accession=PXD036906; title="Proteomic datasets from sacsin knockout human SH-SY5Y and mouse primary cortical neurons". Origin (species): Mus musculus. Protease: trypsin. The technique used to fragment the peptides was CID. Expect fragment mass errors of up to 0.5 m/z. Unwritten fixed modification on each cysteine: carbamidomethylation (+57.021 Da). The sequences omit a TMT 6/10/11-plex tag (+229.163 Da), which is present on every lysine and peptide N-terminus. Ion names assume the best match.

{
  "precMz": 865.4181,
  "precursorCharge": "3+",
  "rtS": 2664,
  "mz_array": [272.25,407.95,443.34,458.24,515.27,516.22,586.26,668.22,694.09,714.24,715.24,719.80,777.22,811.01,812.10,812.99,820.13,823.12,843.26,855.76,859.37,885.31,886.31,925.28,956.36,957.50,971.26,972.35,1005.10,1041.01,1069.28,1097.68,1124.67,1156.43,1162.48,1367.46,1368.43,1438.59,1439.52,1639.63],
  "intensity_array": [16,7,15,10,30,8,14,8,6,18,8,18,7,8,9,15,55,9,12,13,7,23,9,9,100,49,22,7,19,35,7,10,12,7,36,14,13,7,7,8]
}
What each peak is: y2 (272.25) | y4 (458.24) | y5 (515.27) | y6 (586.26) | y8 (714.24) | y9 (843.26) | y11 (971.26) | y14 (1156.43) | y19++ (820.13) | y20++ (855.76) | b8++ (407.95) | b9 (885.31) | b10 (956.36) | b14 (1367.46) | b15 (1438.59) | b15++ (719.80) | b17++ (777.22) | b18++ (812.10) | b23++ (1005.10) | b25++ (1069.28) | b26++ (1097.68) | b27++ (1162.48) | y19-H2O++ (811.01) | b6-H2O (668.22) | b3 or b9++ (443.34) | prec-H2O+++ (859.37) | y5 iso1 (516.22) | y8 iso1 (715.24) | b9 iso1 (886.31) | b10 iso1 (957.50) | y11 iso1 (972.35) | b14 iso1 (1368.43) | b15 iso1 (1439.52)
Leading candidate: AAAGGEGAAAPGEQAGGAGAEGAAGGEPR
Conf.: 90%
PTMs: only the fixed ones
Elemental formula: C102[13C]4H169N34[15N]O41
Calculated monoisotopic mass: 2593.2320 Da
Explained intensity: 86%
Bond coverage: 14 of 28
Protein's organism: Mus musculus
Cleavage: one end was not made by the enzyme
Residues whose order the peaks leave open: A1-A8, P11-Q14, G19-A20, G22-A23, P28-R29